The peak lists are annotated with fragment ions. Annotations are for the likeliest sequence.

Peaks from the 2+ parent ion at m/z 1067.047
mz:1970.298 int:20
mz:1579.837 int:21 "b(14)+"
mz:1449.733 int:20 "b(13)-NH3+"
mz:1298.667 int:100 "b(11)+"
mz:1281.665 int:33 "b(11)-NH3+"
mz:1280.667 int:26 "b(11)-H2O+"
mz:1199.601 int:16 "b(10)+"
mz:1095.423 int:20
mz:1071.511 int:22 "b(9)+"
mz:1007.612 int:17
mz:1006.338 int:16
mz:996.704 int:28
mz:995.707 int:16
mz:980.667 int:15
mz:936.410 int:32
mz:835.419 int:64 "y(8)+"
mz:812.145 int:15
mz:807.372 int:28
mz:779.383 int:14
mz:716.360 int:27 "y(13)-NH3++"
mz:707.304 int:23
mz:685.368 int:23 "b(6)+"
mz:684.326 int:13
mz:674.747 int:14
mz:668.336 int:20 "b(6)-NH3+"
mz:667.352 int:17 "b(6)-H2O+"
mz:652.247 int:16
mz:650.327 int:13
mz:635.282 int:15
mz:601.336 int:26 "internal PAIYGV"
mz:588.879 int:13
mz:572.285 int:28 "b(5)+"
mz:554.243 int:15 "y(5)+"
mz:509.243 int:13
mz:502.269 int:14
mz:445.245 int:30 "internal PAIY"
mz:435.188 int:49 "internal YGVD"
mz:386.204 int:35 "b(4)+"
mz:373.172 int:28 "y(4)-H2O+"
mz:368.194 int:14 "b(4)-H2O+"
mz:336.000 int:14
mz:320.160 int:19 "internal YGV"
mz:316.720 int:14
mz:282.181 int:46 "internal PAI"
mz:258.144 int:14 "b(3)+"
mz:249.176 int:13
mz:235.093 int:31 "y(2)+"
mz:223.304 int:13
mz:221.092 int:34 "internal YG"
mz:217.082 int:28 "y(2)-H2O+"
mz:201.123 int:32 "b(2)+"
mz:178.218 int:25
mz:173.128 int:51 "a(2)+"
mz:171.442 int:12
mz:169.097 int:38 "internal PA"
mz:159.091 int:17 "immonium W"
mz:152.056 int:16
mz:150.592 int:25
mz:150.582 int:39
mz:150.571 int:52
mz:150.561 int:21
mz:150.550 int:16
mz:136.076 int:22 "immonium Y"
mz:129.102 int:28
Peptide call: SLGQWLQEEKVPAIYGVDT, 99%
PTMs: none; Formula: C97H149N23O31; Matched intensity: 60%; Bond coverage: 10 of 18; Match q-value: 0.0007; Taxon: Homo sapiens; Measured neutral mass: 2132.079 Da; Residues the ladder does not order: S1-L2, Q7-E9, P12-I14, Y15-V17, D18-T19

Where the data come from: Taxon: Homo sapiens. Sample conditions: extract: HLA-I bound peptides (immunoprecipitation). The analysis was done without digesting the sample with a protease. Fragmentation was carried out by HCD, with Orbitrap Fusion Lumos as the instrument.